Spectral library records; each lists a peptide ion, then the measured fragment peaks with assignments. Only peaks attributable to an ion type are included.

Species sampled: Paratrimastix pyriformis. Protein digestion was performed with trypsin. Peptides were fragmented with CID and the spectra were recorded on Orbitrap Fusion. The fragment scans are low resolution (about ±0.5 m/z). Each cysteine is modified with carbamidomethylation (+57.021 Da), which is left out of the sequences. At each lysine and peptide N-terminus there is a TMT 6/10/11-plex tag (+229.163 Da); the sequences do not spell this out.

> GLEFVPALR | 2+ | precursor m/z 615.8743
<peaks>
175.13; 5.11 = y1
259.29; 3.41 = a1
271.21; 6.15 = y2-NH3
287.29; 12.07 = b1
288.28; 1.90 = y2
372.27; 9.61 = a2
400.35; 13.21 = b2
439.30; 29.10 = y4-NH3
456.30; 23.62 = y4
501.31; 5.84 = a3
529.30; 37.55 = b3
530.27; 1.99 = b3 M+1
555.39; 8.53 = y5
606.83; 17.52 = p-H2O^2
648.45; 5.51 = a4
676.33; 46.36 = b4
702.39; 38.77 = y6
747.49; 14.66 = a5
775.46; 100.00 = b5
813.57; 2.76 = y7-H2O
831.52; 23.30 = y7
943.59; 28.98 = b7
944.59; 13.75 = y8
1028.64; 3.20 = a8
1056.77; 28.61 = b8
</peaks>
Estimated confidence: secure